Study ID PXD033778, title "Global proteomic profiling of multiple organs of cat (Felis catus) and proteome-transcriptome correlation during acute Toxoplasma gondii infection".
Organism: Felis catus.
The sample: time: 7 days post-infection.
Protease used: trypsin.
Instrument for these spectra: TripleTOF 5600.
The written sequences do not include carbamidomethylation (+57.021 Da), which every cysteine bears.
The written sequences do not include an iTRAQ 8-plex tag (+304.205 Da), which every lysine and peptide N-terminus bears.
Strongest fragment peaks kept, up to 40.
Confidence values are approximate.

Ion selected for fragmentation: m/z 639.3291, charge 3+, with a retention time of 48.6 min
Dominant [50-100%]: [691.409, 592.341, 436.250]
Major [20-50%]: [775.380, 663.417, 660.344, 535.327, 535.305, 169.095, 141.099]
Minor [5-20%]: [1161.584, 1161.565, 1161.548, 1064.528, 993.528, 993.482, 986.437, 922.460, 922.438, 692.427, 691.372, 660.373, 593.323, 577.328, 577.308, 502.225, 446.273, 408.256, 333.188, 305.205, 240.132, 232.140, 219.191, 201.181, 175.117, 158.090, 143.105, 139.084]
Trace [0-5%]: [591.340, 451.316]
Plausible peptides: {"MVGVPAAFDM[Oxidation]MLTGR": 0.95, "MVGVPAAFDMM[Oxidation]LTGR": 0.05}
PTMs: oxidation on M10
Formula: C76[13C]7H138N21[15N]O23S3
Theoretical neutral mass: 1914.9673 Da
Intensity explained: 69%
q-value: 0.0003
Organism: Felis catus
Observed mass: 1914.965 Da
Residues whose order the peaks leave open: P5-A7, F8-M10
Labelled peaks under the best match:
  175.117 y1
  232.140 y2
  333.188 y3
  446.273 y4
  577.308 y5
  986.437 y8
  436.250 b1
  535.327 b2
  592.341 b3
  691.409 b4
  158.090 y1-NH3
  660.344 y6-CH4SO
  922.438 y8-CH4SO
  993.482 y9-CH4SO
  1161.565 y11-CH4SO
  408.256 a1
  663.417 a4
  169.095 int PA
  240.132 int PAA
  502.225 int PAAFD